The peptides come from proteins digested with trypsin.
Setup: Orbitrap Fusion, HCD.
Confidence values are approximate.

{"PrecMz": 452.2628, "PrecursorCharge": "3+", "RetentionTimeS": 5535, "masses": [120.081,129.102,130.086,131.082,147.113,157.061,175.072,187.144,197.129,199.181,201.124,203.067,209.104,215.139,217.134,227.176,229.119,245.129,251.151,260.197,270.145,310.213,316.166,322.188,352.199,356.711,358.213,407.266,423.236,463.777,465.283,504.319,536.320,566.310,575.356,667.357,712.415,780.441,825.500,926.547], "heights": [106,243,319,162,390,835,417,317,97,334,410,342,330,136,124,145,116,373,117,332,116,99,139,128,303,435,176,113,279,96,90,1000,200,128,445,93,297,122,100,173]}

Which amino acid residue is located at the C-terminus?
Residue: lysine (K).

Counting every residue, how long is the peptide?
It has 12 residues.

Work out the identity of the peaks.
120.08 -> F immonium | 129.10 -> y1-H2O | 130.09 -> y1-NH3 | 147.11 -> y1 | 175.07 -> a2 | 187.14 -> internal IT-CO | 197.13 -> internal IT-H2O | 199.18 -> internal II-CO | 201.12 -> internal DI-CO | 203.07 -> b2 | 209.10 -> internal HA | 215.14 -> internal IT | 217.13 -> internal PF-CO | 227.18 -> internal II | 229.12 -> internal DI | 245.13 -> internal PF | 251.15 -> internal LH | 260.20 -> y2 | 316.17 -> internal APF | 322.19 -> internal LHA | 352.20 -> internal TLH | 356.71 -> y6++ | 358.21 -> internal PFI | 407.27 -> y3 | 423.24 -> internal TLHA | 463.78 -> y8++ | 465.28 -> internal ITLH | 504.32 -> y4 | 575.36 -> y5 | 712.42 -> y6 | 825.50 -> y7 | 926.55 -> y8

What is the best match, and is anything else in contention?
SDIITLHAPFIK
Est. probability: 0.99

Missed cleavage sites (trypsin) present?
No.

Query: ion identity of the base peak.
m/z 504.319 is assigned as y4, that is, the last 4 residues (PFIK), charge 1+.